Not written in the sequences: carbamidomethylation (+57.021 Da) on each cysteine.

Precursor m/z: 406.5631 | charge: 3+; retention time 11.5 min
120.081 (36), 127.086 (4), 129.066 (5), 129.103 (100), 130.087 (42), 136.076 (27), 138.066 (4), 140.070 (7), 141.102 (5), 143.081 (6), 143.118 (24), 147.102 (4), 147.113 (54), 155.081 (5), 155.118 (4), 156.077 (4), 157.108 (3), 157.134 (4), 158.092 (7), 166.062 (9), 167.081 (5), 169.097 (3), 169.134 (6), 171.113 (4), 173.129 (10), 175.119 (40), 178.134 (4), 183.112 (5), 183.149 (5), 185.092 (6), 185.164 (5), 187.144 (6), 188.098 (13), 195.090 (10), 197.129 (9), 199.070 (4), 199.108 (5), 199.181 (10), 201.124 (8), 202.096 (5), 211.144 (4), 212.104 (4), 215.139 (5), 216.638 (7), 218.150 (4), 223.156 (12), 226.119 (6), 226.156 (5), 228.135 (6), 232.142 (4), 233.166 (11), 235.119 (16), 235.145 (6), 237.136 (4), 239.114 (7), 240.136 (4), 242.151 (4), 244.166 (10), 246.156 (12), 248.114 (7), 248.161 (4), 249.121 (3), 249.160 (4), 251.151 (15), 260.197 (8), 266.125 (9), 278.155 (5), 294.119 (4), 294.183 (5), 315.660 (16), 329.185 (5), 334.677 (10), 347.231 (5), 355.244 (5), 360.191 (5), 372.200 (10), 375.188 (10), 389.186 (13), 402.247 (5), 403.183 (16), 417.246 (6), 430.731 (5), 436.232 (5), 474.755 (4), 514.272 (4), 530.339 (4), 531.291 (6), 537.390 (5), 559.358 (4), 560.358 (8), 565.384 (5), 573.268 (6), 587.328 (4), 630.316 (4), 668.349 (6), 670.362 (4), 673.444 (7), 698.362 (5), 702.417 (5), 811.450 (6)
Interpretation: HGAHINLQSLK
Conf.: confident, 99%
Other candidates: none in contention
Mods: none | Calculated monoisotopic mass: 1216.6677 Da | Mass error: -0.2 ppm | Matched intensity: 34% | Organism: Homo sapiens | Observed mass: 1216.667 Da | Stretches of unproven order: H1-G2
Ion assignments: 147.113 -> y1, 260.197 -> y2, 347.231 -> y3, 702.417 -> y6, 195.090 -> b2, 266.125 -> b3, 403.183 -> b4, 202.096 -> b4^2, 630.316 -> b6, 315.660 -> b6^2, 372.200 -> b7^2, 436.232 -> b8^2, 129.103 -> y1-H2O, 130.087 -> y1-NH3, 248.114 -> b3-H2O, 375.188 -> a4, 329.185 -> int LQS

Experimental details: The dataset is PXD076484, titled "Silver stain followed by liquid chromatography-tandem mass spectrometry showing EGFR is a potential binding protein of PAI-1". The origin of the sample is Homo sapiens. Sample conditions: strain: Panc-1; material: pancreatic ductal adenocarcinoma cells; treatment: pull-down with bait Flag-PAI-1; extract: anti-Flag immunoprecipitate. Digestion protease: trypsin. Fragmentation was carried out by HCD, with Q Exactive Plus as the instrument.